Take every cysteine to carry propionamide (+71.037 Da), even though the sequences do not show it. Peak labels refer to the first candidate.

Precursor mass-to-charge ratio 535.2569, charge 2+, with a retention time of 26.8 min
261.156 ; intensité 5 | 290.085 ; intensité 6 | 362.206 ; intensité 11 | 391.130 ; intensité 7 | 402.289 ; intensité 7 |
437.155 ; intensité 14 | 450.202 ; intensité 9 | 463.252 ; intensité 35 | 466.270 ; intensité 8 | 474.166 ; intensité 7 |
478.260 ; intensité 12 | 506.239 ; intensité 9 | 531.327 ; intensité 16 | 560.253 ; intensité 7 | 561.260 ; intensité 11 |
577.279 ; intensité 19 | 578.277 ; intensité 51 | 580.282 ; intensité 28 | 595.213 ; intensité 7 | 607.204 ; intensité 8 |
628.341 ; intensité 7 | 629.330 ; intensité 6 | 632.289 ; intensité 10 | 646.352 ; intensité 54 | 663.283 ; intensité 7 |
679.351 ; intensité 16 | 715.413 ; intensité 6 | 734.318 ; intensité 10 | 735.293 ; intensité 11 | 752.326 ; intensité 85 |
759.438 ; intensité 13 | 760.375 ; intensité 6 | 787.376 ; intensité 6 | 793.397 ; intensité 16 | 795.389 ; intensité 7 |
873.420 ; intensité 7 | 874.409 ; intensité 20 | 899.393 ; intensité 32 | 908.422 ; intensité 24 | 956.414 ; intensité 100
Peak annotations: 956.414 is y8 | 752.326 is y6 | 578.277 is y5 | 463.252 is y4 | 899.393 is y7 | 362.206 is y3 | 735.293 is y6-NH3 | 734.318 is y6-H2O | 450.202 is y7++ | 391.130 is internal CDT | 261.156 is y2
Candidates:
1. LGFCDTTNK: confident
Modifications: only the fixed ones; Chemical formula: C45H72N12O16S; Calculated monoisotopic mass: 1068.4910 Da; Matched intensity: 50%; Cleavages seen: 7 of 8; Protein match: Complement C1q subcomponent subunit A (C1QA, P02745); Observed mass: 1068.499 Da; Residues whose order the peaks leave open: N8-K9

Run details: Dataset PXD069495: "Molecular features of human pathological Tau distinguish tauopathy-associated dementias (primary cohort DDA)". Species: Homo sapiens. The sample: material: cerebral cortex; clinical group: Alzheimer disease; extract: sarkosyl-insoluble fraction. Digestion enzyme: trypsin. For these measurements the instrument was timsTOF Pro.